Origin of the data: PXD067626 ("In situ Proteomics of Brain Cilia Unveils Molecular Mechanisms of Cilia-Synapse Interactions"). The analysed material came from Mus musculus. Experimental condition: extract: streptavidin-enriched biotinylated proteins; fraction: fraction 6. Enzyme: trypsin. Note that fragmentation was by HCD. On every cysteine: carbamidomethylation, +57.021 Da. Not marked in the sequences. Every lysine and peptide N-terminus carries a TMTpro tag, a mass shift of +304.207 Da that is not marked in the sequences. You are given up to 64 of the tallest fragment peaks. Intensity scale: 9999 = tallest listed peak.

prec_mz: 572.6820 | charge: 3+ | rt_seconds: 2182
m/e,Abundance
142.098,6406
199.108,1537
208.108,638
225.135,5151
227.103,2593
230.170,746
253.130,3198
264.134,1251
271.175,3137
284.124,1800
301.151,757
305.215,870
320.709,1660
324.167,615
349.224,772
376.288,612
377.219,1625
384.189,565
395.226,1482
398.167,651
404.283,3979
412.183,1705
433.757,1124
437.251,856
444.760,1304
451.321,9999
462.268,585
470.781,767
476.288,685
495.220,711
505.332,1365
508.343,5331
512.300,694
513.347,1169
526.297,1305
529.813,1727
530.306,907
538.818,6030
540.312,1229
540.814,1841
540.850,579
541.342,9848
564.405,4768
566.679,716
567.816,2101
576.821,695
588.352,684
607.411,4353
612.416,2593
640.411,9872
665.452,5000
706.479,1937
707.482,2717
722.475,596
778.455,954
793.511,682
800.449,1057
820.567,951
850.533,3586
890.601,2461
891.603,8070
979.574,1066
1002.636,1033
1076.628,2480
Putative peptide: VHVPEGQTIK
Assignment confidence: very strong, 99%
Molecular formula: C65[13C]14H132N16[15N]4O21
Explained intensity: 57%
Cleavages seen: 9 of 9
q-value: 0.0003
Observed mass: 1715.024 Da
Residues whose order the peaks leave open: none
Peak assignments: 199.11: internal PE-CO, 227.10: internal PE, 271.18: b2++, 284.12: internal PEG, 305.22: cleaved tag, 320.71: b3++, 376.29: a1+, 404.28: b1+, 412.18: internal PEGQ, 433.76: b5++, 451.32: y1+, 462.27: b6++, 513.35: a2+, 526.30: b7++, 529.81: y7-H2O++, 530.31: y7-NH3++, 538.82: y7++, 541.34: b2+, 564.41: y2+, 566.68: parent-H2O+++, 567.82: b8-H2O++, 576.82: b8++, 588.35: y8++, 612.42: a3+, 640.41: b3+, 665.45: y3+, 793.51: y4+, 850.53: y5+, 979.57: y6+, 1076.63: y7+